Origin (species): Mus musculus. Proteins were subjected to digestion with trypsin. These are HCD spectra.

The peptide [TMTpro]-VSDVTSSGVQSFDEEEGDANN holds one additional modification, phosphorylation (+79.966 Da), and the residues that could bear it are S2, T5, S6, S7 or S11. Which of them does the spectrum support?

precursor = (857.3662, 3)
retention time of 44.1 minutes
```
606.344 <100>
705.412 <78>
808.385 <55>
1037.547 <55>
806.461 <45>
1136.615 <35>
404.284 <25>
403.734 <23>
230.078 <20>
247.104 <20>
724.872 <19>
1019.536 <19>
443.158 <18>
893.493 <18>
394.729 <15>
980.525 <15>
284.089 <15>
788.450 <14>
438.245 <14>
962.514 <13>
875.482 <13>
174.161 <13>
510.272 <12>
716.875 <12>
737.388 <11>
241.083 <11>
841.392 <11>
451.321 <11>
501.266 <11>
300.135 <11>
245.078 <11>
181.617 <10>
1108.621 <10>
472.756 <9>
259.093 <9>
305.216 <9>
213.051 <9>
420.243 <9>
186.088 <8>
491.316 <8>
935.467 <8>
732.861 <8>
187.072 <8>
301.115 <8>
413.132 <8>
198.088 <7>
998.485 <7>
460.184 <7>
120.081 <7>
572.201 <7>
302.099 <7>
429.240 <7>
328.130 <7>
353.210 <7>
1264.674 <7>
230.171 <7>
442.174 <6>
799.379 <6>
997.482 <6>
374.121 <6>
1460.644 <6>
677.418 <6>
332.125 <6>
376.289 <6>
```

Site: S11. Peptide: [TMTpro]-VSDVTSSGVQS[Phospho]FDEEEGDANN. The observation of b7 at 980.525, b8 at 1037.547 and b9 at 1136.615 is consistent with S11 and inconsistent with S7. S11 accounts for b6 at 893.493, b8 at 1037.547 and b9 at 1136.615, which S6 cannot do. S11 accounts for b5 at 806.461, b8 at 1037.547 and b9 at 1136.615, which T5 cannot do.

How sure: near certain
Interpreted peaks:
immonium F	120.081
int AN	186.088
int EG	187.072
y2-17	230.078
int EE-18	241.083
int DE	245.078
y2	247.104
int EE	259.093
int EGD-18	284.089
y3-17	301.115
int EGD	302.099
cleaved tag	305.216
int DEE	374.121
a1	376.289
b1	404.284
b2	491.316
b3	606.344
a4	677.418
b4	705.412
b5-18	788.450
b5	806.461
b6-18	875.482
b6	893.493
b7-18	962.514
b7	980.525
b8-18	1019.536
b8	1037.547
a9	1108.621
b9	1136.615
b10	1264.674